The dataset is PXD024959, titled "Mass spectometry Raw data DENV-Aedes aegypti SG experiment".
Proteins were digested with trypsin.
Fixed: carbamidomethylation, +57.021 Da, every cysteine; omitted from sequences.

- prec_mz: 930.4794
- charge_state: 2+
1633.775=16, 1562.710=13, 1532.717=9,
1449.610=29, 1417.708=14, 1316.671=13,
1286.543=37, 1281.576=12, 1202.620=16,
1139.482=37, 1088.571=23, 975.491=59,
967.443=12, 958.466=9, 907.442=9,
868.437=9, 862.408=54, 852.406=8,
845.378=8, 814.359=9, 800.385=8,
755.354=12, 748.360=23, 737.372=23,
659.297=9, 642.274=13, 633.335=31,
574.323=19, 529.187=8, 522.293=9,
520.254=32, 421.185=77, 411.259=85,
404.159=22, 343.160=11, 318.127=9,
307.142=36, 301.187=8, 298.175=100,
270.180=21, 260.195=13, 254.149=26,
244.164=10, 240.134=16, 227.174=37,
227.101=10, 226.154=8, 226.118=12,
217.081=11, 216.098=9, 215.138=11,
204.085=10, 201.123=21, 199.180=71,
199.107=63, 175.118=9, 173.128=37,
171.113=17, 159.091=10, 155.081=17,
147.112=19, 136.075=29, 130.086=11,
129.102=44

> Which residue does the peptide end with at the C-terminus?
It is lysine (K).

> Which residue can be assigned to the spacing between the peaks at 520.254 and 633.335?
They sit 113.081 apart, and that matches leucine or isoleucine (L/I) (residue mass 113.084).

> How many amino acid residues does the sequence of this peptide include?
Residues: 16.

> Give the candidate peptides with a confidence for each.
1. LITDTNNLLNDLVNCK | almost certain

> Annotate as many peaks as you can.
[(421.185, "y3"), (199.180, "a2"), (975.491, "y8"), (862.408, "y7"), (129.102, "y1-18"), (227.174, "b2"), (307.142, "y2"), (520.254, "y4"), (633.335, "y5"), (1088.571, "y9"), (748.360, "y6"), (404.159, "y3-17"), (147.112, "y1"), (1633.775, "y14"), (1202.620, "y10"), (1417.708, "y12"), (1316.671, "y11"), (755.354, "b7-17"), (217.081, "internal TD"), (130.086, "y1-17"), (215.138, "internal IT"), (343.160, "internal LND"), (1532.717, "y13"), (868.437, "b8-17"), (216.098, "internal TN"), (318.127, "internal TDT"), (958.466, "y8-17"), (845.378, "y7-17")]

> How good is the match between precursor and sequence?
We calculate m/z 930.4802, so the error is -0.9 ppm.

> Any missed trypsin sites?
No.

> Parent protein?
AAEL007731-PA (AaeL_AAEL007731, A0A1S4FHC8, Aedes aegypti), residues 73 to 88.